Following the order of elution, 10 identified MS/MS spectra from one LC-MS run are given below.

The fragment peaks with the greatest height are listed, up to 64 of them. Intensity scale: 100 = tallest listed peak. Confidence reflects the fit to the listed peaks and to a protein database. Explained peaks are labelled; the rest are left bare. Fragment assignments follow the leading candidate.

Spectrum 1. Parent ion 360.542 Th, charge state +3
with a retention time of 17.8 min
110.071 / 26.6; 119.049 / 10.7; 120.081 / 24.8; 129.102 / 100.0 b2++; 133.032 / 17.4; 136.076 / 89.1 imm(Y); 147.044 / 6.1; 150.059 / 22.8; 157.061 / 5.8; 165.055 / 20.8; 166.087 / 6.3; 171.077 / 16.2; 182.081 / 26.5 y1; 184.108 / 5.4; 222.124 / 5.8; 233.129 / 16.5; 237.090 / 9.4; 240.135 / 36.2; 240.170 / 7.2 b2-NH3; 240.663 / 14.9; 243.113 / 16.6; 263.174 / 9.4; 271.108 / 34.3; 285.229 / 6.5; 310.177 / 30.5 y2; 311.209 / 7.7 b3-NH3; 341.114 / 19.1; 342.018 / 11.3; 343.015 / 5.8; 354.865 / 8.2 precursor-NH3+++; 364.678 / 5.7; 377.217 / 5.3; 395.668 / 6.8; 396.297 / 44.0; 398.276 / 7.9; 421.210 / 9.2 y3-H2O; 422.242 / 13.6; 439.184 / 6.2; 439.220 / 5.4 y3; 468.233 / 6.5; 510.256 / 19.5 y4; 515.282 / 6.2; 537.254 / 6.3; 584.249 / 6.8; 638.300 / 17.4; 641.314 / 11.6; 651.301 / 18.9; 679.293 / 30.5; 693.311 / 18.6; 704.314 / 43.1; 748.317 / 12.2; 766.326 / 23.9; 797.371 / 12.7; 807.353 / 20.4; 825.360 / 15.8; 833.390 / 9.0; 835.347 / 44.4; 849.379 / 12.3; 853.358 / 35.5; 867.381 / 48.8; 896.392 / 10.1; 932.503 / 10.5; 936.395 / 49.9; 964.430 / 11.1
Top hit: KKALEAEKY (secure)
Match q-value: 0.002

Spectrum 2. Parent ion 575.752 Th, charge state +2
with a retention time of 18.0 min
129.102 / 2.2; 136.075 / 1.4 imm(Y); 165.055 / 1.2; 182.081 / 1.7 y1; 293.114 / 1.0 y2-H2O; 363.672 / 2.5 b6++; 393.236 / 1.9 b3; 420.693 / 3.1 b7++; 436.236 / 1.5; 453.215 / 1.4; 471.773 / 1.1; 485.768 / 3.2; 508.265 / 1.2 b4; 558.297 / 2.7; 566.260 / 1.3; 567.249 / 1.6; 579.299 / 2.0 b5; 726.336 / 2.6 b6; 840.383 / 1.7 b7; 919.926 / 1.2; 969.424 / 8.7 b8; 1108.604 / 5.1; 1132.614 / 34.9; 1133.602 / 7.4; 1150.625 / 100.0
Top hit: RHVDAM[Oxidation]NEY (probable)
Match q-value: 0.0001

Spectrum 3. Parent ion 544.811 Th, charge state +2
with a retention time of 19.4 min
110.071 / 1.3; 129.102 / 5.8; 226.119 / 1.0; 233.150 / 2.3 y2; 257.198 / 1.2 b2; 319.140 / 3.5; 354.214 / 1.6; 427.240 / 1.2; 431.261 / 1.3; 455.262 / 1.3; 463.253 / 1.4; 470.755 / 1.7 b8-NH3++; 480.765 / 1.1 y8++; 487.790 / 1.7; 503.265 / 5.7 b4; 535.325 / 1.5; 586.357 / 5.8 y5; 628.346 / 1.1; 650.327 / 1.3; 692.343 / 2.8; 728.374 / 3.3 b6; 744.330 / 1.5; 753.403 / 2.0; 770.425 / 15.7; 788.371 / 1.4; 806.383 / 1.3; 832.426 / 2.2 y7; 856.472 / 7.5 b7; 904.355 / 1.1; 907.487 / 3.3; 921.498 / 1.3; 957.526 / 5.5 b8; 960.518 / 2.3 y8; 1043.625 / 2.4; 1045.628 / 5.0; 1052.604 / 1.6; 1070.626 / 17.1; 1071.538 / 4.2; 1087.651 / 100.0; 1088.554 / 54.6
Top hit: KKMDPQKTL (probable)
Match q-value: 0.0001

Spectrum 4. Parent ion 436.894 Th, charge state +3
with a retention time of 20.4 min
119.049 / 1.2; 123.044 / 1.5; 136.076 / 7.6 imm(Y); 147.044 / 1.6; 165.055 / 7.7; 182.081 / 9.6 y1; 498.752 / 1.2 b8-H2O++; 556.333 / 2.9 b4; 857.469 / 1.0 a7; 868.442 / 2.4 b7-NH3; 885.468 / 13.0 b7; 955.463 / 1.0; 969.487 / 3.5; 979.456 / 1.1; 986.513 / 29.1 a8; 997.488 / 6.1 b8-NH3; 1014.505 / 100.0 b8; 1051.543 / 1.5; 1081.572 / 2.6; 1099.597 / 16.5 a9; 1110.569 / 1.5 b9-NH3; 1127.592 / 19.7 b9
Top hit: RKRDNTNEIY (probable)
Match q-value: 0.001

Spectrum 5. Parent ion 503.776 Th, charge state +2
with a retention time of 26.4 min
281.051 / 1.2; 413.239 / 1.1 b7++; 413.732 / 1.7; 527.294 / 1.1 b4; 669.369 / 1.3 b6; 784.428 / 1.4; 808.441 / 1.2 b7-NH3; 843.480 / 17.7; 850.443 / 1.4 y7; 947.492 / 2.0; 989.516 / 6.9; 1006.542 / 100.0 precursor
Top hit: RQLEAARY (probable)
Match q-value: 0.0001

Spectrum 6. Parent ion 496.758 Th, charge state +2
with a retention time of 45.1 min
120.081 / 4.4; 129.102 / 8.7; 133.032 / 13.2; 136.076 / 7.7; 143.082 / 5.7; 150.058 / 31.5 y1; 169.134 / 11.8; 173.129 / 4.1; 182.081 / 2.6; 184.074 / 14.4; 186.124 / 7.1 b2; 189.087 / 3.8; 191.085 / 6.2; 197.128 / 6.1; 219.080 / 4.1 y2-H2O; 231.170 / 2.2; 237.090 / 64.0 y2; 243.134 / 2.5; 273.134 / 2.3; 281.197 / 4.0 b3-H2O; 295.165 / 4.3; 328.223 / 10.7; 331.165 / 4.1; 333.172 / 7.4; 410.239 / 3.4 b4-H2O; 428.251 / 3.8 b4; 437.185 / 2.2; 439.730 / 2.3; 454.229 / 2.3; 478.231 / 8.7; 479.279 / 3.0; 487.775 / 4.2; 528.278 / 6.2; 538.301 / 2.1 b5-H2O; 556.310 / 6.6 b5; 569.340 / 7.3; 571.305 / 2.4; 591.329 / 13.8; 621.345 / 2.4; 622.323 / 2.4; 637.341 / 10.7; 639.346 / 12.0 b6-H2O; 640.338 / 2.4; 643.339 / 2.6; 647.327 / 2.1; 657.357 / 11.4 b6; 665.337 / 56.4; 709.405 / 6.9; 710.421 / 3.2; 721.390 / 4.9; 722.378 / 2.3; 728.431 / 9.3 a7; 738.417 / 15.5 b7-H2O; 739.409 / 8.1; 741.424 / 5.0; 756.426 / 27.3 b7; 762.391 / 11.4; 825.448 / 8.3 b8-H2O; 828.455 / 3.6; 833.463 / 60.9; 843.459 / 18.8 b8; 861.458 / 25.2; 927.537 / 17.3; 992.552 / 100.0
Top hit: GKLEQTVSM (secure)
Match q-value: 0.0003

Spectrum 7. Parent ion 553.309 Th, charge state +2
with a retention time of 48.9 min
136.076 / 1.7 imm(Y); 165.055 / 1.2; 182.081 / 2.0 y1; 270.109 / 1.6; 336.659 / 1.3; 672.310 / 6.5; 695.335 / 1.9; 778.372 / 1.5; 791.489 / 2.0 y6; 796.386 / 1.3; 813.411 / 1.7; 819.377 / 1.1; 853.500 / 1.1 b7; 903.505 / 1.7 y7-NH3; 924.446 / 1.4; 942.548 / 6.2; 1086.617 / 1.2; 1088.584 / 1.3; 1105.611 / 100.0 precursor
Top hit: GQELRLRAY (probable)
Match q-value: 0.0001

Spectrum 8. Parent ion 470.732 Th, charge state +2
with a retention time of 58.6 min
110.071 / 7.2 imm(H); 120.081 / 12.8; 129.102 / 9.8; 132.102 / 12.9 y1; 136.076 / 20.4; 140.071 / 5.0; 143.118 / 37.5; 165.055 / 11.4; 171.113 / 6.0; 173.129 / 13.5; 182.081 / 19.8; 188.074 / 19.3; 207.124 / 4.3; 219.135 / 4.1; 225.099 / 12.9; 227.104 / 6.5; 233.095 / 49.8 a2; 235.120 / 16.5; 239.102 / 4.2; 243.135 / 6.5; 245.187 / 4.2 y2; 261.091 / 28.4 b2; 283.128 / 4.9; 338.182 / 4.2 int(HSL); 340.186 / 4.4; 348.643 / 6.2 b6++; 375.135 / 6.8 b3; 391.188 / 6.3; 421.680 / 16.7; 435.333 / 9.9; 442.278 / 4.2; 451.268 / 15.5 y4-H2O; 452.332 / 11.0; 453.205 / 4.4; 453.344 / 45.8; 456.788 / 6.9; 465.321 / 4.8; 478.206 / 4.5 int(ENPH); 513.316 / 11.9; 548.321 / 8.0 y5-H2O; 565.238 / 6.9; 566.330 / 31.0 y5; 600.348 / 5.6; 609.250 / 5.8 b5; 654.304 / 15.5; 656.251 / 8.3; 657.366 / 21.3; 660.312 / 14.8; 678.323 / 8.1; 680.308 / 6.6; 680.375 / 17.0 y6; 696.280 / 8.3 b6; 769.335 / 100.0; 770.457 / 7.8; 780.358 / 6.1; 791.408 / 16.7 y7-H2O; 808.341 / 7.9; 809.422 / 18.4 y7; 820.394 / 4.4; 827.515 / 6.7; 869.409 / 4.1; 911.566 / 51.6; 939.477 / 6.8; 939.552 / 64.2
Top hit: MENPHSLL (secure)
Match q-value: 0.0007

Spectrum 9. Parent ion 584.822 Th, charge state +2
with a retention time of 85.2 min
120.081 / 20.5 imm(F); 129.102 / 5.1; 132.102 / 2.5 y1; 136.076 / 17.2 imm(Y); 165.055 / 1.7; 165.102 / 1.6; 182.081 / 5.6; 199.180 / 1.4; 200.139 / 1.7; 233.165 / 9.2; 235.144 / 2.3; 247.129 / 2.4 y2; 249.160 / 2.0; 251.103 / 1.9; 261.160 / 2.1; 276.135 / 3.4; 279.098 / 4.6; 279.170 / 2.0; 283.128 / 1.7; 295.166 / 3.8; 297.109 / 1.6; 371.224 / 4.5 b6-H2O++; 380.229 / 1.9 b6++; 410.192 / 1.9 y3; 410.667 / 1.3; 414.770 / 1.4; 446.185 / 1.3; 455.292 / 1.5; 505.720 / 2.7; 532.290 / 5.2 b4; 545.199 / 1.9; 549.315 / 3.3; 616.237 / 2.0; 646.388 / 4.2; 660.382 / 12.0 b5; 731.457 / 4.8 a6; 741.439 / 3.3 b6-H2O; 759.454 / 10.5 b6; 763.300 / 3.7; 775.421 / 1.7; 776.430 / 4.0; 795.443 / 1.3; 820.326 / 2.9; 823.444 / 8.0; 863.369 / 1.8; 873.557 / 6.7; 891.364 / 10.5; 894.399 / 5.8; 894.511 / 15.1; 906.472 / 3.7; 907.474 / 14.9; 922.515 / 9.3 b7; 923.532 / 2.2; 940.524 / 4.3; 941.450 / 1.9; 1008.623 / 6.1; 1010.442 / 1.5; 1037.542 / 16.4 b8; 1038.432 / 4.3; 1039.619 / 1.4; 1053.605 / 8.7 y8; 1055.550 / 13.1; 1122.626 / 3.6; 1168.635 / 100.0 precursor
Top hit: DRFLKVYDL (secure)
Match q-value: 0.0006

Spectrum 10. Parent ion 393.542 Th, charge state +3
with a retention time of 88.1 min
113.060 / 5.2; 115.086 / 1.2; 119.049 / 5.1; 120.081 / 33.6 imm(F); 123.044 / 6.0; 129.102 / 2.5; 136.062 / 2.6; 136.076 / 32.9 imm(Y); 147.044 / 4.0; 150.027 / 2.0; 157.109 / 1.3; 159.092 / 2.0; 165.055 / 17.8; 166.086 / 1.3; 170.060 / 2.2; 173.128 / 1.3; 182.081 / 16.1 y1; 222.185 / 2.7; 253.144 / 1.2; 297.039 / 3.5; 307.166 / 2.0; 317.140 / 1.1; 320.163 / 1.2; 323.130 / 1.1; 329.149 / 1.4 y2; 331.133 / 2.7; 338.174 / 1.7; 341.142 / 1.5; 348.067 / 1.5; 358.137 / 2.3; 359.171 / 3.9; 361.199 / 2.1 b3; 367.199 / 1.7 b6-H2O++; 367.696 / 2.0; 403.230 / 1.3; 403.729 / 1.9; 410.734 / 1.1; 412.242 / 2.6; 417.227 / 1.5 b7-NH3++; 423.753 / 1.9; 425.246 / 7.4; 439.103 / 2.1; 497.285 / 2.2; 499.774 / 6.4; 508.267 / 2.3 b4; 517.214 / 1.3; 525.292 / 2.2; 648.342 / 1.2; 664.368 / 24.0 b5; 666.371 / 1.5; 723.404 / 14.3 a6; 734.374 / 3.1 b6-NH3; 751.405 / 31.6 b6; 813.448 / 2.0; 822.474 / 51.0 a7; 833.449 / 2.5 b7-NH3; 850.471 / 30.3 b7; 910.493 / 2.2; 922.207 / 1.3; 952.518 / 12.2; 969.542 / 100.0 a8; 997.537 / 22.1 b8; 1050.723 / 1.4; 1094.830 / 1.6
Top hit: RGFFRSVFY (secure)
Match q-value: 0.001

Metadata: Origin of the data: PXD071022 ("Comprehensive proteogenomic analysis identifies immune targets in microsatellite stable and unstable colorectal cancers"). The sample was sourced from Homo sapiens. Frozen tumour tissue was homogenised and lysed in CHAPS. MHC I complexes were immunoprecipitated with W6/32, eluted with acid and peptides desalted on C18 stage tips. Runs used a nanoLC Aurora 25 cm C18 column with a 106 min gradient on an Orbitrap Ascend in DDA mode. Recorded for this sample: material: primary tumor tissue (colon); clinical group: colorectal adenocarcinoma; extract: HLA class I peptides (W6/32 immunoprecipitation). Data were acquired on peptides that had not been treated with a protease. Spectra were acquired on Orbitrap Ascend.